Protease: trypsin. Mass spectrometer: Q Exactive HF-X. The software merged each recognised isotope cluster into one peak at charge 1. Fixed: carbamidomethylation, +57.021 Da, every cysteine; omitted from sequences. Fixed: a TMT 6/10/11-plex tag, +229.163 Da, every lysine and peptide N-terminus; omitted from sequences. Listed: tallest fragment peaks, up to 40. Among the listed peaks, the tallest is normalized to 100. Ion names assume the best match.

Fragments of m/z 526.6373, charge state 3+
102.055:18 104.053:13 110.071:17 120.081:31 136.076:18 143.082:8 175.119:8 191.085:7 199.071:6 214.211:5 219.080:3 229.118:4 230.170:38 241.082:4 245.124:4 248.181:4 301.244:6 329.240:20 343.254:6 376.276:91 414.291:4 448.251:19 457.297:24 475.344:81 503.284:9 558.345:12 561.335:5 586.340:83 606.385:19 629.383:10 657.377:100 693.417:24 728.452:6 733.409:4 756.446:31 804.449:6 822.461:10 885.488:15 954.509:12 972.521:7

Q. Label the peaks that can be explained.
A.
376.276  y1
475.344  y2
606.385  y3
693.417  y4
822.461  y5
329.240  b1
457.297  b2
586.340  b3
657.377  b4
756.446  b5
885.488  b6
972.521  b7
804.449  y5-H2O
954.509  b7-H2O
301.244  a1
558.345  a3
629.383  a4
728.452  a5
191.085  SM-CO internal
219.080  SM internal
229.118  VE internal
102.055  E immonium
104.053  M immonium
230.170  whole tag

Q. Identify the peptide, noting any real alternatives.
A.
1. VQEAVESMVK (confident)

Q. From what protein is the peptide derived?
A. Protein FAM136A (FAM136A, Q96C01), residues 9 to 18.

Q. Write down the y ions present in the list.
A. y1, y2, y3, y4 and y5.

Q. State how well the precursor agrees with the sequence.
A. theoretical_mz=526.6373; error=0.0 ppm.

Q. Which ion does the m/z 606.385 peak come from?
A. m/z: 606.385 | Ion: y3 | Description: the last 3 residues (MVK), charge 1+